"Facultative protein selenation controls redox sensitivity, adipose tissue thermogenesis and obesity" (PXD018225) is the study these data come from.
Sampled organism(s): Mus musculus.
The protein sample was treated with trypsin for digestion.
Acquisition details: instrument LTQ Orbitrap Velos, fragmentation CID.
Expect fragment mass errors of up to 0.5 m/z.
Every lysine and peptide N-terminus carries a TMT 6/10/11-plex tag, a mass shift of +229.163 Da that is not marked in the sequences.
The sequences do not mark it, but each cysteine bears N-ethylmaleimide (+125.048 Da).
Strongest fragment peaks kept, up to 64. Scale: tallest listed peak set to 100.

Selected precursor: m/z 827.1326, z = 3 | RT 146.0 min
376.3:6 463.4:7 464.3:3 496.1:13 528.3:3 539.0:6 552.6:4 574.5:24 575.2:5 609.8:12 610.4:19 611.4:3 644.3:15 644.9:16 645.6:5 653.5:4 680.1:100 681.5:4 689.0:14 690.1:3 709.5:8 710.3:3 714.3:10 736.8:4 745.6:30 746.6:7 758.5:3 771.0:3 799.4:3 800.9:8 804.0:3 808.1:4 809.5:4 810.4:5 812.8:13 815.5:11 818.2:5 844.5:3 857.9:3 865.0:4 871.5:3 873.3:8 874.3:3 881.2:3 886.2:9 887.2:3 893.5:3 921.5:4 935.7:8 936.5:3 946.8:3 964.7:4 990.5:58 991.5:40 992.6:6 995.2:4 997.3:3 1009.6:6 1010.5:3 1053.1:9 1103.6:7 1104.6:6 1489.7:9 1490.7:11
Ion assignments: 680.1: b11-H2O(2+), 990.5: y7, 991.5: y7 isotope, 745.6: b12(2+), 574.5: b8(2+), 610.4: y3, 644.3: b10-H2O(2+), 689.0: b11(2+), 496.1: y7(2+), 609.8: b9(2+), 1490.7: b12 isotope, 886.2: b15(2+), 1489.7: b12, 935.7: b16(2+), 709.5: y4, 1103.6: y8, 463.4: y2, 376.3: y1, 1104.6: y8 isotope, 653.5: b10(2+), 552.6: y8(2+), 893.5: y6, 611.4: y3 isotope
Interpretation: YAICSALAASALPALVM(ox)SK 99%
Precursor mass error: +5.2 ppm
Explained intensity: 67%
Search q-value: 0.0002
Source protein: Large ribosomal subunit protein uL4 (Rpl4, Q9D8E6)
Position in protein: 122-140
Protein's organism: Mus musculus